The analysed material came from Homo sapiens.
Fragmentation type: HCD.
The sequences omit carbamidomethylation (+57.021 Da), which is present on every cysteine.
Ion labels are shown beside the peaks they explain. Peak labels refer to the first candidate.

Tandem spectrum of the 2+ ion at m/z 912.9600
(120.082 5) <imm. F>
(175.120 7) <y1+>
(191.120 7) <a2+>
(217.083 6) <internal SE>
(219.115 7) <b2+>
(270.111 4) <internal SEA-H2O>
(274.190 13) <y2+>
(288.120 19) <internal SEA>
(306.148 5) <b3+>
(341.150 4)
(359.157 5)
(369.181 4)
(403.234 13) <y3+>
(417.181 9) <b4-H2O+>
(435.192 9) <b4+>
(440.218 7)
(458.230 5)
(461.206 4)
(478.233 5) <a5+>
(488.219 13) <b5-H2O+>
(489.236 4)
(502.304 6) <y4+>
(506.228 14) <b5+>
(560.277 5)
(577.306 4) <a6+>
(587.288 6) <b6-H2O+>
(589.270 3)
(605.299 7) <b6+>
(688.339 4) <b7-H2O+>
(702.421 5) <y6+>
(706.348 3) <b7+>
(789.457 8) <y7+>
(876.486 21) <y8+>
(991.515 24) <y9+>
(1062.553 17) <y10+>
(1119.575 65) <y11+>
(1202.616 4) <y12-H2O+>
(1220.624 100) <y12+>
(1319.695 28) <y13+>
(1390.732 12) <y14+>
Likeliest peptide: AFSEAVTGADSSSLVEVR, probability 99%
PTMs: none; Molecular formula: C77H125N21O30; Mass error: +8.4 ppm; Share of listed intensity explained: 92%; Cleavages seen: 15 of 17